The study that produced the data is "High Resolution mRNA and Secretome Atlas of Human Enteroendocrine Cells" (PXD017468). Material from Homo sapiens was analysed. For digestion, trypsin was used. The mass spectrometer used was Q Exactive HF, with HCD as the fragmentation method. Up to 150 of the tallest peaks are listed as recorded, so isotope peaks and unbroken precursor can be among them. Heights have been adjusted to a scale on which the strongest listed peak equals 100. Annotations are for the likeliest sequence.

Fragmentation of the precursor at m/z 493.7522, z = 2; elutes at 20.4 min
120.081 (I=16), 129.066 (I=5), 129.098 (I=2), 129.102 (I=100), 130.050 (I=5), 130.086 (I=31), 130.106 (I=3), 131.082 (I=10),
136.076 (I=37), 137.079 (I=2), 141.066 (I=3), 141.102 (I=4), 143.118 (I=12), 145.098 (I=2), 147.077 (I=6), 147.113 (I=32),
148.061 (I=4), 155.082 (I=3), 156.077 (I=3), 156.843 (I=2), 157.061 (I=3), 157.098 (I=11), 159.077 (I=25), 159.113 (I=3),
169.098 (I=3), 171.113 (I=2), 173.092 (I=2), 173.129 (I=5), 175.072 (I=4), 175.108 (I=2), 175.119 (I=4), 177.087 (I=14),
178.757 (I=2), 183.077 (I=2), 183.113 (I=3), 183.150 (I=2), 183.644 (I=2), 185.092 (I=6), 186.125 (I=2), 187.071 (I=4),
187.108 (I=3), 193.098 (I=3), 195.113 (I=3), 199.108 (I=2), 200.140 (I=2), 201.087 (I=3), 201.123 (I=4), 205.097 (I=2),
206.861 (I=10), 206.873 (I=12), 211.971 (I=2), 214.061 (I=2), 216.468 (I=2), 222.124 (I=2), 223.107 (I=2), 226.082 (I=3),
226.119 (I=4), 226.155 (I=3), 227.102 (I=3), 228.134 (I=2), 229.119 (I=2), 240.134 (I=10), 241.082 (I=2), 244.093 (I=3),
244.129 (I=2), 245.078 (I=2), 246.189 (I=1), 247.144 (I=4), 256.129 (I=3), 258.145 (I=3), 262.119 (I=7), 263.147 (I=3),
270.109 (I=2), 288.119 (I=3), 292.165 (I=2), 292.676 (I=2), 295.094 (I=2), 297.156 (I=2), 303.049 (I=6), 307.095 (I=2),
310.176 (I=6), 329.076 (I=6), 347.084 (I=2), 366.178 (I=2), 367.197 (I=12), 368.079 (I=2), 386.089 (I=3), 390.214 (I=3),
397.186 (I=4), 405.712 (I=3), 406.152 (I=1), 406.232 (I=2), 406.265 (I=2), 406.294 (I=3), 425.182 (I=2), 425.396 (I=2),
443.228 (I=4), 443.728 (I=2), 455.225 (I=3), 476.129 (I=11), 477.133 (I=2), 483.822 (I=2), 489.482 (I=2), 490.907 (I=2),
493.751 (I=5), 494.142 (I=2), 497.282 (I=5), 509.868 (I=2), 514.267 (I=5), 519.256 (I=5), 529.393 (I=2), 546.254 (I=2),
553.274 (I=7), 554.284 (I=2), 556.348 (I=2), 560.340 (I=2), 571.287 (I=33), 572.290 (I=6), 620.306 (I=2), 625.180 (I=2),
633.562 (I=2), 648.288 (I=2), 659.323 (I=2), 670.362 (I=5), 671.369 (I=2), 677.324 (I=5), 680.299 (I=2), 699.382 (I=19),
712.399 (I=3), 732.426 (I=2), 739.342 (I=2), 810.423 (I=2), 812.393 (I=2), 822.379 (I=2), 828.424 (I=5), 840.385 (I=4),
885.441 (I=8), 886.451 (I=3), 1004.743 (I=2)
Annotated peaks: y1 +K (147.113), y2 +Y (310.176), y3 +G (367.197), y4 +F (514.267), y5 +G (571.287), y6 +K (699.382), y7 +E (828.424), y8 +G (885.441), y8++ (443.228), b2 +TG (159.077), b3 +E (288.119), b6 +KGF (620.306), b7 +G (677.324), b8 +Y (840.385), y1-H2O (129.102), y1-NH3 (130.086), y2-H2O (292.165), y7-H2O (810.423), y7-H2O++ (405.712), b2-H2O (141.066), b3-H2O (270.109), b5-H2O (455.225), b7-H2O (659.323), b8-H2O (822.379), a2 (131.082), a8 (812.393), precursor++ (493.751), KG internal (186.125), GE internal (187.071), GF internal (205.097), EK-H2O internal (240.134), EK internal (258.145), GFG internal (262.119), KGFG internal (390.214), GFGY internal (425.182), Imm-F (120.081), Imm-Y (136.076), y1-H2O iso1 (130.106), Imm-Y iso1 (137.079), y8++ iso1 (443.728), y5 iso1 (572.290), y8 iso1 (886.451)
Best match: TGEKGFGYK
Assignment confidence: 99%
Next best: none found
Modified residues: none; Elemental formula: C45H67N11O14; Calculated monoisotopic mass: 985.4869 Da; Mass error: +3.0 ppm; Share of listed intensity explained: 58%; Bonds covered: 8 of 8; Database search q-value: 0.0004; Neutral mass: 985.490 Da; Cleavage: one end was not made by the enzyme